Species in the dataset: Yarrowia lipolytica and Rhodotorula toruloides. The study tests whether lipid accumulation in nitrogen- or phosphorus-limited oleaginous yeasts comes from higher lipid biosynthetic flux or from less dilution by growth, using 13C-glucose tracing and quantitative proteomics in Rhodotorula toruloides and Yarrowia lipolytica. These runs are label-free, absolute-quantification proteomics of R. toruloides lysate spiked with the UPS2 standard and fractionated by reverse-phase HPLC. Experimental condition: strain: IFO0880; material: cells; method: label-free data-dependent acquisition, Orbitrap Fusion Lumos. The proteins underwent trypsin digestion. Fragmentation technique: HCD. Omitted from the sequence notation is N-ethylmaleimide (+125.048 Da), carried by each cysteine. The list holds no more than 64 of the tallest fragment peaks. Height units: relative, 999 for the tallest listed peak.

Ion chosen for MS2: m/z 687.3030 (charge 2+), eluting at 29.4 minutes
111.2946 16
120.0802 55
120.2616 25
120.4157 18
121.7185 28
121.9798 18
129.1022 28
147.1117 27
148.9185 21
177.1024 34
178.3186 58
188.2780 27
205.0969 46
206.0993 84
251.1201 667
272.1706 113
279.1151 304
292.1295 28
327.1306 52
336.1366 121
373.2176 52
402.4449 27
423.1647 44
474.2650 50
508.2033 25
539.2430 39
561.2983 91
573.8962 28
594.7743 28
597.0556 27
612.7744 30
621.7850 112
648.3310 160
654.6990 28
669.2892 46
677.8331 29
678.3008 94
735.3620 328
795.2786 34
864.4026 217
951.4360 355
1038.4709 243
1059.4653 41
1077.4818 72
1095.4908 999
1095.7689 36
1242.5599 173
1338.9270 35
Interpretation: MFGSSESSSTTPR (very high, 99%)
Theoretical neutral mass: 1372.5929 Da; Intensity explained: 85%; Bonds covered: 11 of 12; Observed mass: 1372.591 Da; Stretches of unproven order: P12-R13
Marked peaks: 120.0802 immonium F, 177.1024 int(FG-CO), 205.0969 int(FG), 251.1201 a2+, 272.1706 y2+, 279.1151 b2+, 292.1295 int(FGS), 336.1366 b3+, 373.2176 y3+, 423.1647 b4+, 474.2650 y4+, 539.2430 y11-H2O++, 561.2983 y5+, 612.7744 y12-H2O++, 621.7850 y12++, 648.3310 y6+, 678.3008 prec-H2O++, 735.3620 y7+, 864.4026 y8+, 951.4360 y9+, 1038.4709 y10+, 1077.4818 y11-H2O+, 1095.4908 y11+, 1242.5599 y12+